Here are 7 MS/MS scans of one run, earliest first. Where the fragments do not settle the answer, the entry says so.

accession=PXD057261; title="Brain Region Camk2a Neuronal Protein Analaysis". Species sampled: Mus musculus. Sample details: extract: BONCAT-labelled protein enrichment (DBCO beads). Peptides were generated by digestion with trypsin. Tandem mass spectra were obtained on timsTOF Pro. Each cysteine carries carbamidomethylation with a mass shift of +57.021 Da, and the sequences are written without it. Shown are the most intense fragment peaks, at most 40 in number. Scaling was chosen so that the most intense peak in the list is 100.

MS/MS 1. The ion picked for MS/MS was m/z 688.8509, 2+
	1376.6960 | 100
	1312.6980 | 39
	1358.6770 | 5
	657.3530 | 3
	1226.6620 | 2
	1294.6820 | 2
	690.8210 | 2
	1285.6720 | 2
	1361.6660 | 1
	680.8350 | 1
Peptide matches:
1. ELQAM(ox)SEQLRR, 60%
2. none of these, 40%
Neutral mass: 1375.687 Da
Marked peaks:
| m/z | ion |
|---|---|
| 1376.6960 | prec |

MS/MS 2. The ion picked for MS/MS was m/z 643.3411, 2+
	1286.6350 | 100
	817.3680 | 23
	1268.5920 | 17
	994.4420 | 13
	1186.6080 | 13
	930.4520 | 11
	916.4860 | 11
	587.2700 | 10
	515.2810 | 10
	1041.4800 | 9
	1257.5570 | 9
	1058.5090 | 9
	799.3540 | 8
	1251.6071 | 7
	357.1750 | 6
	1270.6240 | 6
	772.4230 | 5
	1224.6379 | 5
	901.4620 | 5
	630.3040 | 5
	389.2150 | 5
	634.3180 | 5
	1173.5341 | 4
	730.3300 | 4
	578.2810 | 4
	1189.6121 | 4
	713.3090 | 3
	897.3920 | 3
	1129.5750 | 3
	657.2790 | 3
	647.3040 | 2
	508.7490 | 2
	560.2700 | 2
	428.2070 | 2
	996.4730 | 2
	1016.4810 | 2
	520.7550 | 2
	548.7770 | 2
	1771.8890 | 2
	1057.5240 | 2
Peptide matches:
1. VGLDEEKPSPSK, 90%
Modifications: none; Error: +8.9 ppm; Bond coverage: 6 of 11; Taxon: Mus musculus; Neutral mass: 1284.668 Da
Marked peaks:
| m/z | ion |
|---|---|
| 508.7490 | y9²⁺ |
| 515.2810 | y5 |
| 772.4230 | y7 |
| 901.4620 | y8 |
| 1016.4810 | y9 |
| 1129.5750 | y10 |
| 1186.6080 | y11 |

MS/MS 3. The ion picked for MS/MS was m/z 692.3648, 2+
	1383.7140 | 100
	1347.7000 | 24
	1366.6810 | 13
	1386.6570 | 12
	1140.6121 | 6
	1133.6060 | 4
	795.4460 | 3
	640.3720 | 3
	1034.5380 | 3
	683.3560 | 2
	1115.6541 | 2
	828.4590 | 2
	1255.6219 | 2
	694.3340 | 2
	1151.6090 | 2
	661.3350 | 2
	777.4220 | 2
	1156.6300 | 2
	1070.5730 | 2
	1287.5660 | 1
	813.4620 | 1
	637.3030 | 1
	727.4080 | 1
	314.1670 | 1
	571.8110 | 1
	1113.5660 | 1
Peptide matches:
1. KDPSQTSPLGTPR, 90%
Modifications: none; Error: -0.2 ppm; Bond coverage: 5 of 12; Taxon: Mus musculus; Neutral mass: 1382.715 Da
Marked peaks:
| m/z | ion |
|---|---|
| 640.3720 | y6 |
| 683.3560 | prec-H2O²⁺ |
| 727.4080 | y7 |
| 828.4590 | y8 |
| 1140.6121 | y11 |
| 1255.6219 | y12 |
| 1383.7140 | prec |

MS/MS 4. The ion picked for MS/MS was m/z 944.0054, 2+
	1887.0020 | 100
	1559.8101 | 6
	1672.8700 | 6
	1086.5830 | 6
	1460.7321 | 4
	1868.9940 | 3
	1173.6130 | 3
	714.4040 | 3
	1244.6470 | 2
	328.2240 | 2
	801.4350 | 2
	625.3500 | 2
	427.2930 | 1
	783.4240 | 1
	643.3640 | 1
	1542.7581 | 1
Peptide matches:
1. TLIVSEASPENGKESVVK, 90%
Modifications: none; Error: -1.8 ppm; Bond coverage: 7 of 17; Taxon: Mus musculus; Neutral mass: 1885.996 Da
Marked peaks:
| m/z | ion |
|---|---|
| 328.2240 | b3 |
| 427.2930 | b4 |
| 625.3500 | b6-H2O |
| 643.3640 | b6 |
| 714.4040 | b7 |
| 783.4240 | b8-H2O |
| 801.4350 | b8 |
| 1086.5830 | y10 |
| 1173.6130 | y11 |
| 1244.6470 | y12 |
| 1460.7321 | y14 |
| 1542.7581 | b15 |
| 1559.8101 | y15 |
| 1672.8700 | y16 |
| 1887.0020 | prec |

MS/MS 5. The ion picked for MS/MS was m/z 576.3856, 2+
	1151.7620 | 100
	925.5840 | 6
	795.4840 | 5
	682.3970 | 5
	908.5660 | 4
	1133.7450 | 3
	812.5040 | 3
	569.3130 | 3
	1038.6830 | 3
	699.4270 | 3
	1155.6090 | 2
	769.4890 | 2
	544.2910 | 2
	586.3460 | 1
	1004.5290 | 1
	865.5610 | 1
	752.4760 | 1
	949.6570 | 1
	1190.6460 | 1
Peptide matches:
1. LLIIISRPAR, 99%
Modifications: none; Error: +1.4 ppm; Bond coverage: 5 of 9; Neutral mass: 1150.757 Da
Marked peaks:
| m/z | ion |
|---|---|
| 569.3130 | y5-NH3 |
| 586.3460 | y5 |
| 682.3970 | y6-NH3 |
| 699.4270 | y6 |
| 795.4840 | y7-NH3 |
| 812.5040 | y7 |
| 908.5660 | y8-NH3 |
| 925.5840 | y8 |
| 1038.6830 | y9 |
| 1151.7620 | prec |

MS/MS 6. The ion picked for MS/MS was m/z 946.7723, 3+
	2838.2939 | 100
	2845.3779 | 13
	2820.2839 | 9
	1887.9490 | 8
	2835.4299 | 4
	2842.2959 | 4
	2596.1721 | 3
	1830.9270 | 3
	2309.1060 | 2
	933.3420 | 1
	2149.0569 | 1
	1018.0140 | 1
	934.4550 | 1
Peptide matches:
1. ELGDDCNFGPALGEVGEAM(ox)RELSEVK, 60%
2. none of these, 40%
Neutral mass: 2837.295 Da
Marked peaks:
| m/z | ion |
|---|---|
| 933.3420 | b8-H2O |
| 1018.0140 | y19²⁺ |
| 1830.9270 | y17 |
| 1887.9490 | y18 |
| 2149.0569 | y20 |
| 2309.1060 | y21 |
| 2596.1721 | y24 |
| 2838.2939 | prec |

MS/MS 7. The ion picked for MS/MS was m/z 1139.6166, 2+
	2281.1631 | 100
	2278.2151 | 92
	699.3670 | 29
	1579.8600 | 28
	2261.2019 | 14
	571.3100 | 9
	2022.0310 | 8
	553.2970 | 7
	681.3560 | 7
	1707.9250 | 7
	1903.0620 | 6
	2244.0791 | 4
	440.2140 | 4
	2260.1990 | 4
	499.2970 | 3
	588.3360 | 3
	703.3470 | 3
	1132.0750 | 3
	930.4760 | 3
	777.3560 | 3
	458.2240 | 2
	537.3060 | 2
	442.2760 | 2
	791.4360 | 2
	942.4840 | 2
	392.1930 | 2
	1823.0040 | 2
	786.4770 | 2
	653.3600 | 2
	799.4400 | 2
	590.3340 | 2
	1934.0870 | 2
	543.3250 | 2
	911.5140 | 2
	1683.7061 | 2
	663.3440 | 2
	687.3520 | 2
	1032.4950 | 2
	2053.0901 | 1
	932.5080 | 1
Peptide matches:
1. EQSLLQPPTLQLLNGM(ox)GPLGR, 90%
Modifications: oxidation on M16; Error: +1.6 ppm; Bond coverage: 8 of 20; Taxon: Mus musculus; Neutral mass: 2277.219 Da
Marked peaks:
| m/z | ion |
|---|---|
| 440.2140 | b4-H2O |
| 442.2760 | y4 |
| 458.2240 | b4 |
| 499.2970 | y5 |
| 537.3060 | int PPTLQ |
| 553.2970 | b5-H2O |
| 571.3100 | b5 |
| 681.3560 | b6-H2O |
| 699.3670 | b6 |
| 703.3470 | y7 |
| 930.4760 | y9 |
| 1579.8600 | y15 |
| 1707.9250 | y16 |
| 1934.0870 | y18 |
| 2278.2151 | prec |